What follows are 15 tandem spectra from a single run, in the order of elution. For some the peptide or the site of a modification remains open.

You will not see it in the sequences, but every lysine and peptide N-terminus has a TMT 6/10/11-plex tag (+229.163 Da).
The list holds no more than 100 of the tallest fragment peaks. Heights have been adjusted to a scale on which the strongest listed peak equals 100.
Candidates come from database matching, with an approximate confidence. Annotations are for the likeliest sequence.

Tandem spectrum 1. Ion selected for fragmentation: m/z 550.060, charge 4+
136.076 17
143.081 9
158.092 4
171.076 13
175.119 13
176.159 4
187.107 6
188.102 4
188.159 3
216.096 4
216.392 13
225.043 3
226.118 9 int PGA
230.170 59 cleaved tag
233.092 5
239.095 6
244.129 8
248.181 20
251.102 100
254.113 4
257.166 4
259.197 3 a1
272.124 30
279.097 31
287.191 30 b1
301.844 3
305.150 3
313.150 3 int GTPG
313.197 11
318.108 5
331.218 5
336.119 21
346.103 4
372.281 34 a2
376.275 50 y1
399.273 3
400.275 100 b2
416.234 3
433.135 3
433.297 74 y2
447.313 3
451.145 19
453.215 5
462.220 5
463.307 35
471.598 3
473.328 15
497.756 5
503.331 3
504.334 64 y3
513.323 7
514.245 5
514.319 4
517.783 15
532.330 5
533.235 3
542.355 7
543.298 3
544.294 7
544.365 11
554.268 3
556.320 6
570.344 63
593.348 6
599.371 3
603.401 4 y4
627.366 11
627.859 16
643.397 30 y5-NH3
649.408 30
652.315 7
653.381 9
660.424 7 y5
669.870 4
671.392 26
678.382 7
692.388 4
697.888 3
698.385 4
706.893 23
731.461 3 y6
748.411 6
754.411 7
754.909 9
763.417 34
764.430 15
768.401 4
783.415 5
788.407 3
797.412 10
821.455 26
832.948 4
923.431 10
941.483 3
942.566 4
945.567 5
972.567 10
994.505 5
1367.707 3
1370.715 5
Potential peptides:
1. GLPGTPGMSGRPGAAGVAGK picked at isotope +1: fairly high
Explained intensity: 34%

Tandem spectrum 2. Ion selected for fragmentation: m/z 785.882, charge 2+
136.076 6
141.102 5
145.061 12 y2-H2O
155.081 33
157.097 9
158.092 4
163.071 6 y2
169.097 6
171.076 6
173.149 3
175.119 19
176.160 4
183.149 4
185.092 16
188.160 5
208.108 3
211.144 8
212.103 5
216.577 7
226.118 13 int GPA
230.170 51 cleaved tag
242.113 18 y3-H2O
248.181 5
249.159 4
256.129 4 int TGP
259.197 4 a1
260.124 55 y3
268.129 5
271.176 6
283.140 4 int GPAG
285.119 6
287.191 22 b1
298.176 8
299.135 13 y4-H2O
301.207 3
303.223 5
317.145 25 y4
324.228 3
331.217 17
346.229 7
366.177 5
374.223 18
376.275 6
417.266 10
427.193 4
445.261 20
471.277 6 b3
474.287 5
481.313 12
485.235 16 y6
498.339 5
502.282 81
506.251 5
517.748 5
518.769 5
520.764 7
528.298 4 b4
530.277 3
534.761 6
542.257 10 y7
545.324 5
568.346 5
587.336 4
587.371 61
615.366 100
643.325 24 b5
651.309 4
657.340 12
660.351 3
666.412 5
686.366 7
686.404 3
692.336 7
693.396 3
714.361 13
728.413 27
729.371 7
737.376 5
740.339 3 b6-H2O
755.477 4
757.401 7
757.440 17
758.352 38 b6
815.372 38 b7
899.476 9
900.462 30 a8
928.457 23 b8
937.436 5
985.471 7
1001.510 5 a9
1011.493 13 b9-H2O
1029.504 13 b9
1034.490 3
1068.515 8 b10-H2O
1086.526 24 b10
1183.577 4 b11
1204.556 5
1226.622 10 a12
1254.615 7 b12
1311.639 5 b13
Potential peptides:
1. GPSGDDGLTGPAGPSG: high
Explained intensity: 41%

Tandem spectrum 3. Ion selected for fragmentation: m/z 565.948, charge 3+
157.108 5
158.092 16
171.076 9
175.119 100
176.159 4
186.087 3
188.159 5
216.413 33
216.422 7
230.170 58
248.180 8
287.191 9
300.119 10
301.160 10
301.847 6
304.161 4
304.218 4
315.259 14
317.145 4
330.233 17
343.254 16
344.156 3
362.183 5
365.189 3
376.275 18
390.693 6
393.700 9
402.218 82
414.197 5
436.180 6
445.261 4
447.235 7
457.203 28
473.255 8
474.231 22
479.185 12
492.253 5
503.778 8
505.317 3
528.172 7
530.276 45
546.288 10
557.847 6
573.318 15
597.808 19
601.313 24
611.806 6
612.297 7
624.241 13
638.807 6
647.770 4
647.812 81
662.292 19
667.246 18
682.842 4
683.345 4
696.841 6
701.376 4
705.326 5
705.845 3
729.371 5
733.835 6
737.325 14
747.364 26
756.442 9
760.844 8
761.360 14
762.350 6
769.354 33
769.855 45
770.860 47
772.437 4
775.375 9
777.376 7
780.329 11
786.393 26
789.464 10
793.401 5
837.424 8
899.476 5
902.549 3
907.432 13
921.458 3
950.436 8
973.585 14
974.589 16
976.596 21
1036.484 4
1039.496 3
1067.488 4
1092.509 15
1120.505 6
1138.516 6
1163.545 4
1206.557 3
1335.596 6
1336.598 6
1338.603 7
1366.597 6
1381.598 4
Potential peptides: unassigned

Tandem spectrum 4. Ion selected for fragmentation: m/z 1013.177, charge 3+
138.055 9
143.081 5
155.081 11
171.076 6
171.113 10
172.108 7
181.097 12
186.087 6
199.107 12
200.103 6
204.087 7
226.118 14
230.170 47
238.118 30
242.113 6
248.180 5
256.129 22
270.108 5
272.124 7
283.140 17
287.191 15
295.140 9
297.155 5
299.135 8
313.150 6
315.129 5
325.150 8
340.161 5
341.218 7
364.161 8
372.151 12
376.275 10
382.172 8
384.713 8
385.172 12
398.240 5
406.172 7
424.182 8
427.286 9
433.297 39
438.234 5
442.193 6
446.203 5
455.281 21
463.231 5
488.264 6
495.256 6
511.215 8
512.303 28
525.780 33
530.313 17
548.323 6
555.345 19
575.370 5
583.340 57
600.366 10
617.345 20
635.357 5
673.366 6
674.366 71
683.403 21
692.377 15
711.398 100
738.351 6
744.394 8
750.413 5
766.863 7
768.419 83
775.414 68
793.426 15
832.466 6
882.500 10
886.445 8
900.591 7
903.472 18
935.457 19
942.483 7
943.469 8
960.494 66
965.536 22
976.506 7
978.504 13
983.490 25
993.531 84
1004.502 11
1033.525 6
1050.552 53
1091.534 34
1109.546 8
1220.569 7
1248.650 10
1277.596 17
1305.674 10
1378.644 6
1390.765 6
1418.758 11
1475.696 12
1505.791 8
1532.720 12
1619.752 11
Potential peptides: none found

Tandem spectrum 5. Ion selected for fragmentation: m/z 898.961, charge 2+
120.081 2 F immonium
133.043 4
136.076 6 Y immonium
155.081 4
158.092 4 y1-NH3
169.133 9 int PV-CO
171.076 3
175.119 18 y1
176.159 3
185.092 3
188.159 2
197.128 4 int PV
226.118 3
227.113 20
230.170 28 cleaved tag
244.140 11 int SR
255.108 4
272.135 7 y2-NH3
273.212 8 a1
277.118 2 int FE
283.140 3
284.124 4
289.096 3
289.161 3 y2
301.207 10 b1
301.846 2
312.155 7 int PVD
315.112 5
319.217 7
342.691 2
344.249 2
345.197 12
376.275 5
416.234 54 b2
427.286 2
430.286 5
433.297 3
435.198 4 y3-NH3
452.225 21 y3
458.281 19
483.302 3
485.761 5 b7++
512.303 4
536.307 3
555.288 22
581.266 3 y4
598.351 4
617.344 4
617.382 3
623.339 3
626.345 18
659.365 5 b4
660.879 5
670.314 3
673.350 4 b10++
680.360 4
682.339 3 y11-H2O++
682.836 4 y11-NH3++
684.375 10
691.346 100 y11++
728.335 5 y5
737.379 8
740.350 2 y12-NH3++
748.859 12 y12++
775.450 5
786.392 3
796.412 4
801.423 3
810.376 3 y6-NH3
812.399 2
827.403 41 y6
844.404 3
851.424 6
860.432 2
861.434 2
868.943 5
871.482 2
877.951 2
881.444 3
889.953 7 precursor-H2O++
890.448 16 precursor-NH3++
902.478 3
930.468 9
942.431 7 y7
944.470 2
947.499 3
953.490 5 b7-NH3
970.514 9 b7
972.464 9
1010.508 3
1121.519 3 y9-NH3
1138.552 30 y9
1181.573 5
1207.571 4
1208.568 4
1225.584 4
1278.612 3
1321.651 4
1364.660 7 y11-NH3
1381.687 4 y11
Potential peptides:
1. AN[Deamidated]SRPVDVFEYNR: high
Explained intensity: 60%

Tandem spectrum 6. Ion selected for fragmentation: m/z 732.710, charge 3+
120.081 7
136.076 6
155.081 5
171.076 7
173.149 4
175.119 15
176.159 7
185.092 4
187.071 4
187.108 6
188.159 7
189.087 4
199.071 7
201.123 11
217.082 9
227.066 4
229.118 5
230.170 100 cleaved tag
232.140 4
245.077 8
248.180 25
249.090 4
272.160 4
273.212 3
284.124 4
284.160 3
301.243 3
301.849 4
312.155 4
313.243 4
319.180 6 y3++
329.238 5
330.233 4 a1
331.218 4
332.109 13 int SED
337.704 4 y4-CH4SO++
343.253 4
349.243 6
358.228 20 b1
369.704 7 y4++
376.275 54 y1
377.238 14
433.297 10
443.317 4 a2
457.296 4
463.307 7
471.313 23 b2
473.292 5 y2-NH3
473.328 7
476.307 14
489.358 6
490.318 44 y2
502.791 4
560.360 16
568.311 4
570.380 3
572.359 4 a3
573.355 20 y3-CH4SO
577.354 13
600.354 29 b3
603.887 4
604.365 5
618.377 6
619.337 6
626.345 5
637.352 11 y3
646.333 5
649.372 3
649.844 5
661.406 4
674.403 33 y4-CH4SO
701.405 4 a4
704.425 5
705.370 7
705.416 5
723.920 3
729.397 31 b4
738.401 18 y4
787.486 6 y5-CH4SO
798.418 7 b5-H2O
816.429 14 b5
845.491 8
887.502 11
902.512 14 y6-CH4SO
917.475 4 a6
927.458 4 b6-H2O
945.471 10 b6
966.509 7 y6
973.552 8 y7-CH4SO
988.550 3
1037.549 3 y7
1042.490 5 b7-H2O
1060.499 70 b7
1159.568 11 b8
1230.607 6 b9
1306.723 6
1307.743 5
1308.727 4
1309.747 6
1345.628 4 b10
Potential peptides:
1. QIEESEDVAN[Deamidated]LTM[Oxidation]NK: high
Explained intensity: 60%

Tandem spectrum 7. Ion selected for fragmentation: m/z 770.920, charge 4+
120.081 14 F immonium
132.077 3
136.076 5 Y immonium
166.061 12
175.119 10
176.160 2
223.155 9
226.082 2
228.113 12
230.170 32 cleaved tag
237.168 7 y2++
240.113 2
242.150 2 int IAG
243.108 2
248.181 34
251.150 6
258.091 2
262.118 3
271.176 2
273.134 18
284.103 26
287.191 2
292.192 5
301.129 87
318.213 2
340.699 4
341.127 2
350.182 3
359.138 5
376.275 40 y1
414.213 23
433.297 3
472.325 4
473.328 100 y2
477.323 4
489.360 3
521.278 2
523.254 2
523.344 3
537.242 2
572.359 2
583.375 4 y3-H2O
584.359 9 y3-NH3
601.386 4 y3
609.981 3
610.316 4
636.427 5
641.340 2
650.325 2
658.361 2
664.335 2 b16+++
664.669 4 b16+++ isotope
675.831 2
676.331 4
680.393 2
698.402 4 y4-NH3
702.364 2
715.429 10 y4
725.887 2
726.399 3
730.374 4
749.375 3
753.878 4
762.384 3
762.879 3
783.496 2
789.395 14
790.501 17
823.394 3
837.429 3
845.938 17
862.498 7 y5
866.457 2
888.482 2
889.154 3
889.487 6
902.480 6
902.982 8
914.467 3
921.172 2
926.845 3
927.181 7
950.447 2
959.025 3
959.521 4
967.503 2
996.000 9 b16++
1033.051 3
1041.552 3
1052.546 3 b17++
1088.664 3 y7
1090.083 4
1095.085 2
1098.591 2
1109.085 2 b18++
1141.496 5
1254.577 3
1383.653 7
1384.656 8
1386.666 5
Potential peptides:
1. YHIAGVGHDTVREPNDLLFNQPK picked at isotope +2: fairly high
Explained intensity: 34%

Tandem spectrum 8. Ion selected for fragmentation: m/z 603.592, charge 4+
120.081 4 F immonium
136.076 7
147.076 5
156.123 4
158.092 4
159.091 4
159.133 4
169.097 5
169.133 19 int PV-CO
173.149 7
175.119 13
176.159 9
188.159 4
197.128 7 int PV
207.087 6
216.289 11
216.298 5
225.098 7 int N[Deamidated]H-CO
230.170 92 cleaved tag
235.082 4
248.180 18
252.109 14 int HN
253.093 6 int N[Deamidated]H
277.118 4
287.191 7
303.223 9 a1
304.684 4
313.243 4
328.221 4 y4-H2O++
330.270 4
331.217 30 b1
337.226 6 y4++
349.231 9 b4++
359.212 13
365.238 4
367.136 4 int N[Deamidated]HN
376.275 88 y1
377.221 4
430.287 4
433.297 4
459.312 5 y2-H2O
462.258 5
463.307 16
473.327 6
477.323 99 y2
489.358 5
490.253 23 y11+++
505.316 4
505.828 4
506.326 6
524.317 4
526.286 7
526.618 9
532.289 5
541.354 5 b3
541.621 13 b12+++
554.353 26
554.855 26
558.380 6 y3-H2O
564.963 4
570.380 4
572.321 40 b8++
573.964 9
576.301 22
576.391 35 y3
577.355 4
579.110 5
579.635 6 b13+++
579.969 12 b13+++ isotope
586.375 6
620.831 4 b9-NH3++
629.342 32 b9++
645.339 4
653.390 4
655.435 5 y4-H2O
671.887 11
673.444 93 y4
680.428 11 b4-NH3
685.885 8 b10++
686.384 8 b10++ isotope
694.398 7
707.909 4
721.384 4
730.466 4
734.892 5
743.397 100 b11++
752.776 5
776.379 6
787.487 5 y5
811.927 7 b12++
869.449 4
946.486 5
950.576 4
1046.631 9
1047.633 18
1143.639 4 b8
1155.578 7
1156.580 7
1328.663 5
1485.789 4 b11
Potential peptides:
1. TPLRPFSDNIN[Deamidated]HNPVTK picked at isotope +2: fairly high
Explained intensity: 64%

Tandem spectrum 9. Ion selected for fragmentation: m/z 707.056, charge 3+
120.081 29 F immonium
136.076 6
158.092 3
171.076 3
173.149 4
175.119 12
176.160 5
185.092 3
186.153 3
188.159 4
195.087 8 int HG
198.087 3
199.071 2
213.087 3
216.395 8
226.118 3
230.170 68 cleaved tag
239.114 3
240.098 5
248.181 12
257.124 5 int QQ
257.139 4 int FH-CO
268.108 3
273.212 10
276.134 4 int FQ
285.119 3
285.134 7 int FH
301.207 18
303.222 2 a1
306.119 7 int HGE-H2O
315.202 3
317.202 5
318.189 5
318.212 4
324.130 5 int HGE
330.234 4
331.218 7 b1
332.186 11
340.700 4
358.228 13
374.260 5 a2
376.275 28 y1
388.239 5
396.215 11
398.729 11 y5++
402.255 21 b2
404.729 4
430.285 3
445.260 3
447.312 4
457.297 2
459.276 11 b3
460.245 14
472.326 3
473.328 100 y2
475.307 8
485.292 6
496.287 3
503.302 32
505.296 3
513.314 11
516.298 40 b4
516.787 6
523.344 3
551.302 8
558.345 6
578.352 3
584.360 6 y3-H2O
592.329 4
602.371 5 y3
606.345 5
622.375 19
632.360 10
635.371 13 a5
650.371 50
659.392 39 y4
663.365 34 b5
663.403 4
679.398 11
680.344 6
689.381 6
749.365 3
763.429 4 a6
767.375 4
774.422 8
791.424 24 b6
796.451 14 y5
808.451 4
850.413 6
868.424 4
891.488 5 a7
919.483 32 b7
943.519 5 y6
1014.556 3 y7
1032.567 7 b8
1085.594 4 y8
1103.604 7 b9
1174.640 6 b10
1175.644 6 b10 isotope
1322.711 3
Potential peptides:
1. TAGGFQQIAAFHGEPK picked at isotope +2: high
Explained intensity: 56%

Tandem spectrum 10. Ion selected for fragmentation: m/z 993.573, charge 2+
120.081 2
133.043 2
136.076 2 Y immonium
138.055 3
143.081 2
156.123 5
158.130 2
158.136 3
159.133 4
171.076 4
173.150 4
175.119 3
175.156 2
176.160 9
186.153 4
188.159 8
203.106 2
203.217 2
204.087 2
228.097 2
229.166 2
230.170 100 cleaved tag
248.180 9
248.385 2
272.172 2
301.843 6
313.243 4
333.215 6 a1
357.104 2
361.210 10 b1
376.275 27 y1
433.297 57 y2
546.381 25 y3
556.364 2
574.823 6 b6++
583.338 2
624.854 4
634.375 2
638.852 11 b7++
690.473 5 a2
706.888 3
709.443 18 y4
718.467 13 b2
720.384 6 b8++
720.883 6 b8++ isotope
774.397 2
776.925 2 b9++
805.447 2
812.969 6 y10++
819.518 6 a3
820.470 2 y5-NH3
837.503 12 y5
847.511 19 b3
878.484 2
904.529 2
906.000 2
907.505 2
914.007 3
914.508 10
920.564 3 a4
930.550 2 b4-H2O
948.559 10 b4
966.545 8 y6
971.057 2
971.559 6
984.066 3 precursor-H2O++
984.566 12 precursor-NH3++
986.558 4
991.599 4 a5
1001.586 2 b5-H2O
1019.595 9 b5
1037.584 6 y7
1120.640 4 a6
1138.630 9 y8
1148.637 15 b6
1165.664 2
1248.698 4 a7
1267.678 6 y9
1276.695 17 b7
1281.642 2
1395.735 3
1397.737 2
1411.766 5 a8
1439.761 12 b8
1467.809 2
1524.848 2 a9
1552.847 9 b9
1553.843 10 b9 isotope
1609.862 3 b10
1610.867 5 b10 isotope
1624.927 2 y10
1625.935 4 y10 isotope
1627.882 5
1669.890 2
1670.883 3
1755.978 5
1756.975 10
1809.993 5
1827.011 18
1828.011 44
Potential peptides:
1. MKETAEQYLGK picked at isotope +1: high
Explained intensity: 68%

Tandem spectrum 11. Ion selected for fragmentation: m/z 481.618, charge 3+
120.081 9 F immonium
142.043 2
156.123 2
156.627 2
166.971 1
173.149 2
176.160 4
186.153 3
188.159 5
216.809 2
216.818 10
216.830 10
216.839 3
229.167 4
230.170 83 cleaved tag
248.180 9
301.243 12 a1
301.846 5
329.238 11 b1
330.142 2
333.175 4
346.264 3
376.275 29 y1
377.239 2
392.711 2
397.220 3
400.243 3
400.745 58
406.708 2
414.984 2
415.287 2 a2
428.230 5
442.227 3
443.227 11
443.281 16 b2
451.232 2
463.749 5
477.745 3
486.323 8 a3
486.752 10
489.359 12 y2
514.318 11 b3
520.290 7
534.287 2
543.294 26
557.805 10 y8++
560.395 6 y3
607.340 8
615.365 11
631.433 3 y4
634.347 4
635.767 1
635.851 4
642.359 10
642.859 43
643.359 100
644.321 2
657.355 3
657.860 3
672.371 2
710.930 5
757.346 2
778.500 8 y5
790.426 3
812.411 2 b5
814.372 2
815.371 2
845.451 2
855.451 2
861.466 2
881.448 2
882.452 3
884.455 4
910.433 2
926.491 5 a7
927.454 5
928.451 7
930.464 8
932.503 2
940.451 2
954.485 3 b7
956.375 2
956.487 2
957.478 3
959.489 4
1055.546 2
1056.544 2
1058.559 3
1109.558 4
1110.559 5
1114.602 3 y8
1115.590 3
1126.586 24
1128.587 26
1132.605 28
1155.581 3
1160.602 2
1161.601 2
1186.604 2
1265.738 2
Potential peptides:
1. VNAEFAALK + a sodium ion in place of a proton (+21.982 Da) (site open): fairly high

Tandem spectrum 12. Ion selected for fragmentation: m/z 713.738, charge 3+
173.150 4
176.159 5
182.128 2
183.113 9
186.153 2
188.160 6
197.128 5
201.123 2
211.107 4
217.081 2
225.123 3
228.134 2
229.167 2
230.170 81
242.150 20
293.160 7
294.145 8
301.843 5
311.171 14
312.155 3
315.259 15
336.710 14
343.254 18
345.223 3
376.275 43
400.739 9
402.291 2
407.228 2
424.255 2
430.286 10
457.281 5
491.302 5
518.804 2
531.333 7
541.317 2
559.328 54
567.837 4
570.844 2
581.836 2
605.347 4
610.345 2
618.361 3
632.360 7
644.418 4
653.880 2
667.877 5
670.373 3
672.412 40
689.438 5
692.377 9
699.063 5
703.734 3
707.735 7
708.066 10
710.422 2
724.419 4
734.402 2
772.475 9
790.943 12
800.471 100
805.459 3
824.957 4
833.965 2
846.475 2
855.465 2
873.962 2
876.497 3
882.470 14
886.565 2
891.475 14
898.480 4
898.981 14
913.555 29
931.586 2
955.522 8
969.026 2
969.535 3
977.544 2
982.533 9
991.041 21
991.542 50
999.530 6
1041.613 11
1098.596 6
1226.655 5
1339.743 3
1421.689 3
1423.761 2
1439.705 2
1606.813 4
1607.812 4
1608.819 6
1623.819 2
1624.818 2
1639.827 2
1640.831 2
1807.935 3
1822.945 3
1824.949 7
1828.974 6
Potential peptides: no reliable match

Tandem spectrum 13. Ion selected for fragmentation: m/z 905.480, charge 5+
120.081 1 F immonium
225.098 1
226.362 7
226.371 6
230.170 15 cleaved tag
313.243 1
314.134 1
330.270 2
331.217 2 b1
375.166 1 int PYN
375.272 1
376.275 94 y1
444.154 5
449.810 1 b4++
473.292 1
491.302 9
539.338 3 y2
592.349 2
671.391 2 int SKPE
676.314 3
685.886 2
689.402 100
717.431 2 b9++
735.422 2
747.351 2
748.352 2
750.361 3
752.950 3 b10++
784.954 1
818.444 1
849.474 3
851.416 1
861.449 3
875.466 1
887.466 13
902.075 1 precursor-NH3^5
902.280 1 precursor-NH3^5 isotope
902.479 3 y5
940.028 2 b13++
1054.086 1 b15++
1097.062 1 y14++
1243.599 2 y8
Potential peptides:
1. TPLKPFSFGAPYNLN[Deamidated]SHTQEFSKPEDTFDYK: low
2. TPLKPFSFGAPYNLNSHTQEFSKPEDTFDYK picked at isotope +1: very low
3. TPLKPFSFGAPYN[Deamidated]LNSHTQEFSKPEDTFDYK: very low
Deamidation and a 13C precursor both add about 1 Da.

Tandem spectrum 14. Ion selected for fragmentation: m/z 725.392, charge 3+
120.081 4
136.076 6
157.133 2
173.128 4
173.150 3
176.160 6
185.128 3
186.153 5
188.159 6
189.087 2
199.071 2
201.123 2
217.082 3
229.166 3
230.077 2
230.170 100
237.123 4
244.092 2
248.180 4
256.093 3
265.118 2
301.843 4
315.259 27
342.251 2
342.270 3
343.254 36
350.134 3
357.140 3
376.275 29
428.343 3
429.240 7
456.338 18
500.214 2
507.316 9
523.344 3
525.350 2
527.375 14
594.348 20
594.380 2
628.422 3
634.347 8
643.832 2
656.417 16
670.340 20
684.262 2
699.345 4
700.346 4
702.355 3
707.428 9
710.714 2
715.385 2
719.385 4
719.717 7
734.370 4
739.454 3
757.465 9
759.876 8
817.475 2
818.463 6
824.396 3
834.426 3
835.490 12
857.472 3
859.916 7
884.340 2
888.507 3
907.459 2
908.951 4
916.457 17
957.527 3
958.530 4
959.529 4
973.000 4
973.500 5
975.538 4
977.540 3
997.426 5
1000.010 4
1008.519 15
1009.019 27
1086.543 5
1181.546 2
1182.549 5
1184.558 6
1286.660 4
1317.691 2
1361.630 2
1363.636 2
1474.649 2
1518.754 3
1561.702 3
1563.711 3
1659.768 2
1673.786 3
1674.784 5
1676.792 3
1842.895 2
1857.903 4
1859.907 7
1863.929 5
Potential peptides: unidentified

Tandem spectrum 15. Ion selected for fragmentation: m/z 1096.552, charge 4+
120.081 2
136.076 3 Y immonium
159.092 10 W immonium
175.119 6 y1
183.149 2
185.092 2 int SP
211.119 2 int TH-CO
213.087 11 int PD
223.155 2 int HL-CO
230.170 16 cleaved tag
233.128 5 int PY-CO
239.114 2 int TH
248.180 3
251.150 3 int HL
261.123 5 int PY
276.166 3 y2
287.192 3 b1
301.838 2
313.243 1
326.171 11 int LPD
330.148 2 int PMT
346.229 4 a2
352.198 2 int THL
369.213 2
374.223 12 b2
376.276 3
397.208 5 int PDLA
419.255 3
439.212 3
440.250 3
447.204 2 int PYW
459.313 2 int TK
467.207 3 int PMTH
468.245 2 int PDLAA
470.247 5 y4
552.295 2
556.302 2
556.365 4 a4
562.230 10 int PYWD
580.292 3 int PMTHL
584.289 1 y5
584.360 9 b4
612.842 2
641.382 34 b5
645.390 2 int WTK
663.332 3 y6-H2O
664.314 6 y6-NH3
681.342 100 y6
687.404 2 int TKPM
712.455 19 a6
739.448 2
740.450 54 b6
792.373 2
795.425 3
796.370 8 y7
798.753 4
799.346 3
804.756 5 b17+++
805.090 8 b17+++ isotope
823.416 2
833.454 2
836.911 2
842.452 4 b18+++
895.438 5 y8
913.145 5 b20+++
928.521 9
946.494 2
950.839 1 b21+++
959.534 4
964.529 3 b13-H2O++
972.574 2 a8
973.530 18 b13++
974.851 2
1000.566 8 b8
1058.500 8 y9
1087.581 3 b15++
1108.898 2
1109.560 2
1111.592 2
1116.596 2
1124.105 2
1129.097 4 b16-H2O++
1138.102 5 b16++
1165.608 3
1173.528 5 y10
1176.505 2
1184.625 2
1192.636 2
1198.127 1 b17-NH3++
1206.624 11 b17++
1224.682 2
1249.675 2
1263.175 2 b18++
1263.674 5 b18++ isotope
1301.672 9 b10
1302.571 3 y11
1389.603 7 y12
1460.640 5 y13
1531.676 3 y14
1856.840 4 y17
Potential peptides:
1. GSPIGVPYWDWTKPMTHLPDLAASEDYVDPNGHTR picked at isotope +2: high
Explained intensity: 86%

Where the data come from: The sample was prepared from Haliotis discus hannai. Conditions of this sample: run type: fraction series; material: cerebral ganglion; time of day: 00:00 (group D) and 12:00 (group L) mixed in TMT set. The digestion used trypsin. Instrument: LTQ FT (fragmentation by HCD).